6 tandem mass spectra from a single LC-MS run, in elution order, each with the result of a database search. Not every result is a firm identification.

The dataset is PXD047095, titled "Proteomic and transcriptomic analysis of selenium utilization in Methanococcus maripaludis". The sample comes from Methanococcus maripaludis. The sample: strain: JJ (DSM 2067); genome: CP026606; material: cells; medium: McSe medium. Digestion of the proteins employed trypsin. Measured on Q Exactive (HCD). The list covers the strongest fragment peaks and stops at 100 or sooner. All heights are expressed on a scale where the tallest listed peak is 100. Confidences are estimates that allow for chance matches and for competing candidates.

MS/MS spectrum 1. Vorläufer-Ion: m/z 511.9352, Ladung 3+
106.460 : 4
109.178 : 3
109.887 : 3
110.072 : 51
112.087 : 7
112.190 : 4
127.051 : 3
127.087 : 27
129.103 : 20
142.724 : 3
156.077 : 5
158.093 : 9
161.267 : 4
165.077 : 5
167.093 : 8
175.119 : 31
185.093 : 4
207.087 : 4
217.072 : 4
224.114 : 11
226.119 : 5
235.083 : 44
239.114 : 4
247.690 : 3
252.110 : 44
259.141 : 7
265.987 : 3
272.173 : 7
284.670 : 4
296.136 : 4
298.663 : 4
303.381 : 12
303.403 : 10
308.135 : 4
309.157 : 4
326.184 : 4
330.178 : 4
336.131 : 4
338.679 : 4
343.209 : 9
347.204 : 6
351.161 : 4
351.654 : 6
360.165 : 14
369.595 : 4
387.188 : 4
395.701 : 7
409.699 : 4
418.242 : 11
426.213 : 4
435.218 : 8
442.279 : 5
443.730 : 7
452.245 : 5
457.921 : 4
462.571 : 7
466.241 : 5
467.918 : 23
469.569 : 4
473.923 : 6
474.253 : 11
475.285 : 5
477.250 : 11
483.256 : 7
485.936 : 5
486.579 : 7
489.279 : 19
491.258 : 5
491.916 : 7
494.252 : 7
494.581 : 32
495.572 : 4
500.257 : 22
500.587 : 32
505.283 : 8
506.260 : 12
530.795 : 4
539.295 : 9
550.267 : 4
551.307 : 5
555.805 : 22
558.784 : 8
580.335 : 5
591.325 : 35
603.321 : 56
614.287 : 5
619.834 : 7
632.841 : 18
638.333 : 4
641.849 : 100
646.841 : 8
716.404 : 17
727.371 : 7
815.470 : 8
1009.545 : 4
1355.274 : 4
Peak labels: 641.849 = y12(2+) | 603.321 = y6 | 110.072 = H immonium | 252.110 = b2 | 235.083 = b2-NH3 | 591.325 = y11(2+) | 175.119 = y1 | 555.805 = y10(2+) | 489.279 = y5 | 632.841 = y12-H2O(2+) | 716.404 = y7 | 360.165 = b6(2+) | 506.260 = parent-NH3(3+) | 418.242 = y4 | 224.114 = a2 | 158.093 = y1-NH3 | 815.470 = y8 | 505.283 = y9(2+) | 558.784 = b10(2+) | 259.141 = y2-NH3 | 112.087 = R-NH3 immonium | 473.923 = y13(3+) | 347.204 = y3 | 351.654 = b6-NH3(2+) | 466.241 = b8(2+) | 550.267 = b10-NH3(2+) | 296.136 = internal TH(+57.02) | 409.699 = b7(2+) | 1009.545 = y9 | 351.161 = b6-H2O(2+) | 239.114 = internal HT | 336.131 = b3-NH3 | 330.178 = y3-NH3
Possible identities:
#1 NHTATH(+57.02)VINAAATR, probability 90%

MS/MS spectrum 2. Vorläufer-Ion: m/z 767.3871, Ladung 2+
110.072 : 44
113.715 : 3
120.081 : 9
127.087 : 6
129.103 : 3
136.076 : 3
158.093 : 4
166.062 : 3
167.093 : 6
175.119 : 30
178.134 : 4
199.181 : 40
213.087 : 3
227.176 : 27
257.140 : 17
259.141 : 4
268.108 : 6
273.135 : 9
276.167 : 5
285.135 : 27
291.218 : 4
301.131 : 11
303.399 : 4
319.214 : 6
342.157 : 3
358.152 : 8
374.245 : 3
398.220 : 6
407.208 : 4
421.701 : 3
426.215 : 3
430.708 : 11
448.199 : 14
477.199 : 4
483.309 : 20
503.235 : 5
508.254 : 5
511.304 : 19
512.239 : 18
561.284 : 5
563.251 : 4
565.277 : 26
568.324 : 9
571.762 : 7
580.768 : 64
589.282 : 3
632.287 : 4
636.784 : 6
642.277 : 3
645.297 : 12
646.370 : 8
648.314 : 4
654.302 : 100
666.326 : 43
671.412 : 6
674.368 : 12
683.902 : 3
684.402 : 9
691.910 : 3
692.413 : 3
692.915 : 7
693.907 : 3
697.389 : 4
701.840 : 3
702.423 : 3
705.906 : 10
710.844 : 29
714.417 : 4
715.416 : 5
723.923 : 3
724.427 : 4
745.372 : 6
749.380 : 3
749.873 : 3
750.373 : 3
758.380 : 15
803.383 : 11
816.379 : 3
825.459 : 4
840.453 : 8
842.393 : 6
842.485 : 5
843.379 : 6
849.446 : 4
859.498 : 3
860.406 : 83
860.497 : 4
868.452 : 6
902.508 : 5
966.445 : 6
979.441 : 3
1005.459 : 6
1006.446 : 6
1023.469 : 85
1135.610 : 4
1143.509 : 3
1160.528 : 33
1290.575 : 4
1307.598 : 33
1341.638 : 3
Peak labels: 654.302 = y10(2+) | 1023.469 = y8 | 860.406 = y7 | 580.768 = y9(2+) | 110.072 = H immonium | 666.326 = y6 | 199.181 = a2 | 1307.598 = y10 | 1160.528 = y9 | 175.119 = y1 | 710.844 = y11(2+) | 227.176 = b2 | 285.135 = internal FH | 565.277 = y5 | 483.309 = a4 | 511.304 = b4 | 512.239 = y8(2+) | 257.140 = internal FH-CO | 758.380 = parent-H2O(2+) | 448.199 = internal FHY | 645.297 = y10-H2O(2+) | 674.368 = b5 | 301.131 = internal HY | 430.708 = y7(2+) | 120.081 = F immonium | 273.135 = internal HY-CO | 358.152 = internal YH(+57.02) | 646.370 = a5 | 840.453 = a6 | 571.762 = y9-H2O(2+) | 868.452 = b6 | 1006.446 = y8-NH3 | 398.220 = internal IFH | 842.393 = y7-H2O | 1005.459 = y8-H2O | 843.379 = y7-NH3 | 503.235 = y8-H2O(2+) | 276.167 = y2 | 561.284 = internal IFHY | 508.254 = y4 | 407.208 = y3 | 648.314 = y6-H2O | 1290.575 = y10-NH3 | 259.141 = y2-NH3 | 158.093 = y1-NH3 | 136.076 = Y immonium | 642.277 = internal FHYH(+57.02) | 1341.638 = b11-H2O | 421.701 = y7-H2O(2+) | 374.245 = b3 | 1143.509 = y9-NH3 | 701.840 = y11-H2O(2+)
Possible identities:
#1 IIFHYH(+57.02)TGTMTR, probability 75%

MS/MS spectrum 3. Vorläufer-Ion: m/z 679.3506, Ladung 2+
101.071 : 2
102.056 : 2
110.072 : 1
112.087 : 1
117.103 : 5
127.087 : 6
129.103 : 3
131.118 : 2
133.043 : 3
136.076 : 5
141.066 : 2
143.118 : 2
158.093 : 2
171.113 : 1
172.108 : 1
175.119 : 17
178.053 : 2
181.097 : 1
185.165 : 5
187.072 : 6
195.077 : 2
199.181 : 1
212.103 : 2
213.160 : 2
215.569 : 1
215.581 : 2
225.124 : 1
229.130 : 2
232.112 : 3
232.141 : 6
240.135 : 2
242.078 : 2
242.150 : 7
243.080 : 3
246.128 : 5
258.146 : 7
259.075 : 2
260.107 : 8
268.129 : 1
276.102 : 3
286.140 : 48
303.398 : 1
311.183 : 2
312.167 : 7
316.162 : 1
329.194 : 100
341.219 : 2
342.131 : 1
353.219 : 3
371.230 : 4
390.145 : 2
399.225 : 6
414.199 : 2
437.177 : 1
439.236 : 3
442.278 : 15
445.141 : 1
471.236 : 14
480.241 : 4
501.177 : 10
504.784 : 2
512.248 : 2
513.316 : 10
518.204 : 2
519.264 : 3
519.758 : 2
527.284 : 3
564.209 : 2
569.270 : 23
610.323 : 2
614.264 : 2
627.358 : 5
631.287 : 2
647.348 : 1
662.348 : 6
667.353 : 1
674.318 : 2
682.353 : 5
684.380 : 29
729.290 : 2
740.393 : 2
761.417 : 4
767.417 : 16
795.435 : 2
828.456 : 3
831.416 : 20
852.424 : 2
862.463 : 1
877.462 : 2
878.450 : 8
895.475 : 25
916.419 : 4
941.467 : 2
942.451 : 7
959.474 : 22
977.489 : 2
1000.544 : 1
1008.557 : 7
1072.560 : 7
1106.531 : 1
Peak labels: 329.194 = y3 | 286.140 = b3 | 684.380 = y7 | 895.475 = y9-CH4SO | 959.474 = y9 | 831.416 = y8 | 175.119 = y1 | 767.417 = y8-CH4SO | 442.278 = y4 | 513.316 = y5 | 942.451 = y9-NH3 | 242.150 = internal IQ | 1008.557 = y10-CH4SO | 1072.560 = y10 | 258.146 = a3 | 312.167 = y3-NH3 | 399.225 = b4 | 232.141 = y2 | 187.072 = b2 | 185.165 = internal VI-CO | 627.358 = y6 | 916.419 = b9 | 371.230 = a4 | 480.241 = y9(2+) | 276.102 = internal QM(+15.99) | 527.284 = b5 | 674.318 = b6 | 610.323 = b6-CH4SO | 101.071 = Q immonium | 213.160 = internal VI | 852.424 = b9-CH4SO | 390.145 = internal M(+15.99)GNA | 158.093 = y1-NH3 | 341.219 = internal VIQ | 311.183 = y3-H2O | 667.353 = y7-NH3 | 268.129 = b3-H2O | 647.348 = parent-CH4SO(2+) | 112.087 = R-NH3 immonium
Possible identities:
#1 ADVIQM(+15.99)GNALPGR, probability 99%

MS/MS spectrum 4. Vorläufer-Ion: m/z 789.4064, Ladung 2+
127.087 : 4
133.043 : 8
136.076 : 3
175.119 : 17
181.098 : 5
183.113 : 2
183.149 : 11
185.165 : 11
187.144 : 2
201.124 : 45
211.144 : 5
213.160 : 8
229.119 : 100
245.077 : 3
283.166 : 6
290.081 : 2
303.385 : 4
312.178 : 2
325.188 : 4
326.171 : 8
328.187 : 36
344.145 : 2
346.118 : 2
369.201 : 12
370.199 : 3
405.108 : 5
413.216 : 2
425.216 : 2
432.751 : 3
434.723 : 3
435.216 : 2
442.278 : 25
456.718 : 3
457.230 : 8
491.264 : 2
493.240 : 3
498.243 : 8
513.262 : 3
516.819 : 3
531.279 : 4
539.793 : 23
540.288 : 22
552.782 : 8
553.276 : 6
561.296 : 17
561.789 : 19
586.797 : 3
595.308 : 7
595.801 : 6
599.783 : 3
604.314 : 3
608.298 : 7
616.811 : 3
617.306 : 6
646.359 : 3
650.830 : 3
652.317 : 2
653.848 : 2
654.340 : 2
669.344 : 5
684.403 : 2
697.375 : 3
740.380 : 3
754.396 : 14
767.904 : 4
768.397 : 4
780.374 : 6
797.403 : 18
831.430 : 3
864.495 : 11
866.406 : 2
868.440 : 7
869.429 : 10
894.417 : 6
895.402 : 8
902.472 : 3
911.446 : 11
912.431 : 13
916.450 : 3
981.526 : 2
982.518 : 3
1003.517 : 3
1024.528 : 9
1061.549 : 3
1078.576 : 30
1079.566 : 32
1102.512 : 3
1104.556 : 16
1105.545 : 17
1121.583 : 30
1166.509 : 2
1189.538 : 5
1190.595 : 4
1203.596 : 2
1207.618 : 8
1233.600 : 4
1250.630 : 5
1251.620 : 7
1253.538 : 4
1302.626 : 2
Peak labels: 229.119 = b2 | 201.124 = a2 | 328.187 = b3 | 1121.583 = y10 | 797.403 = y7 | 175.119 = y1 | 561.296 = y10(2+) | 1104.556 = y10-NH3 | 369.201 = y3 | 911.446 = y8 | 185.165 = internal LV-CO | 183.149 = internal PL-CO | 1024.528 = y9 | 213.160 = internal LV | 498.243 = y4 | 552.782 = y10-NH3(2+) | 457.230 = b4 | 326.171 = internal VEP | 617.306 = y11-NH3(2+) | 780.374 = y7-NH3 | 894.417 = y8-NH3 | 211.144 = internal PL | 1250.630 = y11 | 669.344 = y5 | 1233.600 = y11-NH3 | 325.188 = internal PLN | 740.380 = y6 | 616.811 = y11-H2O(2+) | 312.178 = y2 | 652.317 = y5-NH3
Possible identities:
#1 DLVEPLNGAK(+43.01)EGHR, probability 90%

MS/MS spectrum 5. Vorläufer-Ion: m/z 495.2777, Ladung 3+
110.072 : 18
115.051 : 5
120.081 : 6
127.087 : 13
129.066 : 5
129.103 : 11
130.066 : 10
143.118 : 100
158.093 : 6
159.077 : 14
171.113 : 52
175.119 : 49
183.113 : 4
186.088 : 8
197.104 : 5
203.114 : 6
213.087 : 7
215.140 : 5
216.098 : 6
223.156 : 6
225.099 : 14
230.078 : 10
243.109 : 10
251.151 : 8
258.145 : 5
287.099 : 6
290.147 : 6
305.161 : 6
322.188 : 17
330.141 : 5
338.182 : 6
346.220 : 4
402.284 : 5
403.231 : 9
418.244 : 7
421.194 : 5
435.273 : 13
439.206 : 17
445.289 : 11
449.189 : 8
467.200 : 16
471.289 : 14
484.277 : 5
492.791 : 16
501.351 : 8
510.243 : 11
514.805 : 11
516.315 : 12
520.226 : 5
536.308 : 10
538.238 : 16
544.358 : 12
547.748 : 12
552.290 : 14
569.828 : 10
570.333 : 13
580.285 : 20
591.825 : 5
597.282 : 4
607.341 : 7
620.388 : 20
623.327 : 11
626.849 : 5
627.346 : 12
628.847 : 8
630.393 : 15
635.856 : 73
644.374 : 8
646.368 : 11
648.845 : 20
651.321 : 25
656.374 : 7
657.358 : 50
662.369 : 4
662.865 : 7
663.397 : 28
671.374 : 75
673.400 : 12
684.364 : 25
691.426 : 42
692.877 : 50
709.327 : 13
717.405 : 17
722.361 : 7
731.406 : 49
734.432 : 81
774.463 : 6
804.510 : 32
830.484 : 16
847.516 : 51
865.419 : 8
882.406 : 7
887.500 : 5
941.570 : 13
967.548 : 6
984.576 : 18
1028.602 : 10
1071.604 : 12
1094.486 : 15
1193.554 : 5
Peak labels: 143.118 = a2 | 734.432 = y6 | 171.113 = b2 | 847.516 = y7 | 657.358 = y12(2+) | 692.877 = y13(2+) | 175.119 = y1 | 663.397 = y5 | 684.364 = y13-NH3(2+) | 648.845 = y12-NH3(2+) | 110.072 = H immonium | 984.576 = y8 | 322.188 = y2 | 717.405 = y6-NH3 | 492.791 = y8(2+) | 830.484 = y7-NH3 | 225.099 = internal SH | 435.273 = y3 | 1071.604 = y9 | 646.368 = y5-NH3 | 243.109 = internal GGQ | 536.308 = y9(2+) | 628.847 = y11(2+) | 251.151 = internal HL | 186.088 = internal GQ | 418.244 = y3-NH3 | 216.098 = internal QS | 338.182 = internal SHL | 223.156 = internal HL-CO | 120.081 = F immonium | 158.093 = y1-NH3 | 305.161 = y2-NH3 | 967.548 = y8-NH3 | 591.825 = y10-NH3(2+) | 129.066 = internal AG | 197.104 = internal SH-CO | 484.277 = y8-NH3(2+) | 115.051 = internal GG | 330.141 = internal GGQS
Possible identities:
#1 VAGGQSHLAGK(+43.01)IFR, probability 85%

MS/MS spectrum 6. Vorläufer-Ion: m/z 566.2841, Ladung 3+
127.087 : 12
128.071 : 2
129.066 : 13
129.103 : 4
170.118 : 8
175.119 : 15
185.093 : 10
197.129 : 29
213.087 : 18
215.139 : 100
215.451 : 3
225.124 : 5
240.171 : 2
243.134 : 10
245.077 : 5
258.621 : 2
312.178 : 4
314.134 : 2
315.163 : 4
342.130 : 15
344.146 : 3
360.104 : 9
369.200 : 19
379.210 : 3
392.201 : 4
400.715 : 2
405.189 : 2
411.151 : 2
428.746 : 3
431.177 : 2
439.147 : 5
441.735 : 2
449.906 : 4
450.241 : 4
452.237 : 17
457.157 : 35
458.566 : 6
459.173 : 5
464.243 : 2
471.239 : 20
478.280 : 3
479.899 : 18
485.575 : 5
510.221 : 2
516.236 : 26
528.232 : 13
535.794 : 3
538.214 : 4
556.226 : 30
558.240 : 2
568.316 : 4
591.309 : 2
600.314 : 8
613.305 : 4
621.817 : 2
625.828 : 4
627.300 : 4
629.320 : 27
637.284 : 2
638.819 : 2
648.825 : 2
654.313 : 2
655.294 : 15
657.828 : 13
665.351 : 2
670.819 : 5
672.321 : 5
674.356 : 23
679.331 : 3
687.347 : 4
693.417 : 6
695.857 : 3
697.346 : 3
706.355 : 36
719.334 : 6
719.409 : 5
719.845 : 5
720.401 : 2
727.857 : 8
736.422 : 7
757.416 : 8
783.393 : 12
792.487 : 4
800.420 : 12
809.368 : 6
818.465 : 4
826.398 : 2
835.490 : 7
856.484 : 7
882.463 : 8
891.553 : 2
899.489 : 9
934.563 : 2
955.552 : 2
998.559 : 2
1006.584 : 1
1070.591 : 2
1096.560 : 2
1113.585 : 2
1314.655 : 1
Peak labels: no ion series assigned
Possible identities: unassigned